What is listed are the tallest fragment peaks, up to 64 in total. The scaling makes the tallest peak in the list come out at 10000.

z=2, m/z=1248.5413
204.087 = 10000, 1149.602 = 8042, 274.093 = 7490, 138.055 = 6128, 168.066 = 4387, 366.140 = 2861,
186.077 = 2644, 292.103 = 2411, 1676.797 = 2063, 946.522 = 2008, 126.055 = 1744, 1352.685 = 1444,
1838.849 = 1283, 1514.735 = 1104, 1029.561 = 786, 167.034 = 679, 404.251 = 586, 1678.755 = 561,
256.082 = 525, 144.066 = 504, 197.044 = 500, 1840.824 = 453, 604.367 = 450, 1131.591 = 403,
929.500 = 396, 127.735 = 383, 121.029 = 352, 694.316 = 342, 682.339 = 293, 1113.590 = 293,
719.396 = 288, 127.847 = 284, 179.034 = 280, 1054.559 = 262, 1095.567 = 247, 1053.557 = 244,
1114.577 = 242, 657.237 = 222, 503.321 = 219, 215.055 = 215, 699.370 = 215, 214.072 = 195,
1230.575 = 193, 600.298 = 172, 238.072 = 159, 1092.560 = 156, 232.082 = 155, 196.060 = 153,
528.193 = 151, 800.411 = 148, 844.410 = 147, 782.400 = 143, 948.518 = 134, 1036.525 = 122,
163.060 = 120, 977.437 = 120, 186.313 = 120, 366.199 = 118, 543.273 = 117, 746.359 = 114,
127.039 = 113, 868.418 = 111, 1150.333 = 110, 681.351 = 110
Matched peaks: 404.251 (y4); 503.321 (y5); 604.367 (y6); 719.396 (y7); 543.273 (b5); 600.298 (b6); 699.370 (b7); 800.411 (b8); 681.351 (b7-H2O); 682.339 (b7-NH3); 782.400 (b8-H2O); 138.055 (HexNAc fragment oxonium); 144.066 (HexNAc fragment oxonium); 168.066 (HexNAc-2H2O oxonium); 186.077 (HexNAc-H2O oxonium); 204.087 (HexNAc oxonium); 274.093 (NeuAc-H2O oxonium); 292.103 (NeuAc oxonium); 366.140 (HexHexNAc oxonium); 528.193 (Hex2HexNAc oxonium); 657.237 (HexHexNAcNeuAc oxonium); 946.522 (Y0); 1149.602 (Y1); 1352.685 (Y2); 1514.735 (Y3); 1676.797 (Y4); 1838.849 (Y5)
Putative IDs:
- LN[Glycan:HexNAc3Hex4NeuAc1]DTVGVTK as its M+1 isotope (probable, 90%)
Modifications: an N-glycan of composition HexNAc3Hex4NeuAc1 on N2 | Molecular formula: C99H167N15O58 | Theoretical neutral mass: 2494.0579 Da | Cleavages seen: 7 of 8 | Protein: Laminin subunit alpha-3 (LAMA3, Q16787) | Location: 2750-2758 | Precursor neutral mass: 2495.068 Da (M+1 peak)

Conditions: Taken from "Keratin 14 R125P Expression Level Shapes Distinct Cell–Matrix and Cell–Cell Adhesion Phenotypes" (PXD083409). Species sampled: Homo sapiens. Sample conditions: material: integrin adhesion complexes from keratinocytes; time: 72 h culture; extract: DTBP-crosslinked integrin adhesion complex isolation, in-gel trypsin digestion. Digested with trypsin. Instrument = Q Exactive HF.